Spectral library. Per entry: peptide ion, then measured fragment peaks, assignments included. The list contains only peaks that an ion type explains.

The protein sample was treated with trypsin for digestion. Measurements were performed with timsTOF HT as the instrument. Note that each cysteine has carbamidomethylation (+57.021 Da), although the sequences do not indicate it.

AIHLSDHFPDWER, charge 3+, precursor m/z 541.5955
* 425.20 -> 4 y6^2+
* 453.21 -> 16 int. HLSD
* 490.24 -> 5 y3
* 605.26 -> 12 y4
* 651.30 -> 8 y10^2+
* 702.32 -> 100 y5
* 710.81 -> 4 y11-H2O^2+
* 719.83 -> 14 y11^2+
* 746.39 -> 26 a7
* 774.39 -> 41 b7
* 849.39 -> 8 y6
* 893.47 -> 9 a8
* 921.46 -> 11 b8
* 1188.52 -> 5 y9
* 1301.60 -> 21 y10
* 1438.65 -> 38 y11
* 1622.78 -> 65 prec
Assignment confidence: 99%

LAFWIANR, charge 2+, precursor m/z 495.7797
* 306.16 -> 10 int. FW-CO
* 330.18 -> 7 y5^2+
* 334.16 -> 5 int. FW
* 360.20 -> 17 y3
* 405.19 -> 6 int. AFW
* 456.26 -> 4 y4-NH3
* 473.29 -> 83 y4
* 490.28 -> 6 a4
* 518.28 -> 6 b4
* 659.36 -> 100 y5
* 806.42 -> 44 y6
* 877.47 -> 34 y7
Assignment confidence: 99%

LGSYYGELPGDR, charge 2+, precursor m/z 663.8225
* 258.15 -> 3 b3
* 347.17 -> 5 y3
* 393.21 -> 10 a4
* 403.20 -> 7 b4-H2O
* 421.21 -> 3 b4
* 444.22 -> 42 y4
* 535.25 -> 2 y9^2+
* 556.28 -> 10 a5
* 557.31 -> 23 y5
* 566.26 -> 6 b5-H2O
* 569.76 -> 2 y10-H2O^2+
* 578.77 -> 2 y10^2+
* 584.26 -> 4 b5
* 641.29 -> 5 b6
* 654.82 -> 10 prec-H2O^2+
* 686.35 -> 19 y6
* 742.34 -> 3 a7
* 743.37 -> 100 y7
* 752.32 -> 3 b7-H2O
* 770.34 -> 5 b7
* 855.43 -> 2 a8
* 865.40 -> 2 b8-H2O
* 883.42 -> 3 b8
* 906.43 -> 60 y8
* 1069.49 -> 12 y9
* 1138.52 -> 4 y10-H2O
* 1156.53 -> 3 y10
* 1213.54 -> 4 y11
* 1326.64 -> 30 prec
Assignment confidence: 99%

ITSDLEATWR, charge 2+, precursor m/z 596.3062
* 304.11 -> 15 int. TSD
* 417.21 -> 10 b4
* 533.29 -> 24 y4
* 539.76 -> 10 y9^2+
* 587.30 -> 10 prec-H2O^2+
* 662.32 -> 18 y5
* 775.40 -> 22 y6
* 890.44 -> 17 y7
* 977.47 -> 100 y8
* 1078.52 -> 24 y9
Assignment confidence: 99%

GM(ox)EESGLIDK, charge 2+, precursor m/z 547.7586
* 262.14 -> 24 y2
* 375.22 -> 10 y3
* 435.16 -> 6 a4
* 463.15 -> 12 b4
* 487.25 -> 6 y9-CH4SO^2+
* 519.25 -> 9 y9^2+
* 545.33 -> 23 y5
* 632.36 -> 63 y6
* 761.41 -> 56 y7
* 872.44 -> 20 y8-H2O
* 890.45 -> 100 y8
* 1037.47 -> 18 y9
Assignment confidence: 99%